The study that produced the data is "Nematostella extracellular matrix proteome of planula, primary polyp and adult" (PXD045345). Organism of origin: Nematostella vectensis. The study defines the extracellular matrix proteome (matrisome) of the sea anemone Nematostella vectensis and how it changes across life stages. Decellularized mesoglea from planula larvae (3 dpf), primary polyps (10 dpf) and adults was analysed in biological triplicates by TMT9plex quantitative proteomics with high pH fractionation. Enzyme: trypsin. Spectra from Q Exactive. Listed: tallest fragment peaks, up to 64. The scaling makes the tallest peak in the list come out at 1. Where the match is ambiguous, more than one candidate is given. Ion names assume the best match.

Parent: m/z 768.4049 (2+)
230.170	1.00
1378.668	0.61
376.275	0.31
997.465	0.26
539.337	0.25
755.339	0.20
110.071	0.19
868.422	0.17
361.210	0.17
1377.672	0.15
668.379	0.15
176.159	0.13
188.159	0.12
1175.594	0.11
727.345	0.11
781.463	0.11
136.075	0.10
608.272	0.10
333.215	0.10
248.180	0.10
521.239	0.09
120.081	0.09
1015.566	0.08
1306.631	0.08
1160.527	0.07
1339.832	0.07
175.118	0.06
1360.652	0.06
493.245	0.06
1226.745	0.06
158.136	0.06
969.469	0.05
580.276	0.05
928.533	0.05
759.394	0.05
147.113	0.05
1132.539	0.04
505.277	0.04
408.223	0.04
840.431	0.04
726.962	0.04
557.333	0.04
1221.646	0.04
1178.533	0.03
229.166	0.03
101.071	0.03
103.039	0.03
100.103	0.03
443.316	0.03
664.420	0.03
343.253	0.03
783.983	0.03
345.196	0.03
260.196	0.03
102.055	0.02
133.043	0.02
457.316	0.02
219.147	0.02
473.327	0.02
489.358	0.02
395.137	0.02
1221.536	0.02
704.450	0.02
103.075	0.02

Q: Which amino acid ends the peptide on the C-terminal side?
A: Lysine [K].

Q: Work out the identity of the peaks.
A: 376.275 y1, 539.337 y2, 668.379 y3, 781.463 y4, 928.533 y5, 1015.566 y6, 1175.594 y7, 361.210 b1, 521.239 b2, 608.272 b3, 755.339 b4, 868.422 b5, 997.465 b6, 1160.527 b7, 333.215 a1, 493.245 a2, 580.276 a3, 727.345 a4, 840.431 a5, 969.469 a6, 1132.539 a7, 759.394 precursor-H2O^2, 395.137 internal C[Carbamidomethyl]SF, 102.055 Imm-E, 120.081 Imm-F, 133.043 Imm-C(cam), 136.075 Imm-Y, 230.170 whole tag

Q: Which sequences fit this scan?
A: [TMT6plex]-MC[Carbamidomethyl]SFLEYK[TMT6plex]
ID confidence: near certain, 99%

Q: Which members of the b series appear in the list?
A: b1, b2, b3, b4, b5, b6 and b7.

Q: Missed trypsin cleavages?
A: The peptide contains none.

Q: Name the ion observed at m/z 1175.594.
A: m/z 1175.594 represents y7, namely the last 7 residues (CSFLEYK), charge 1+.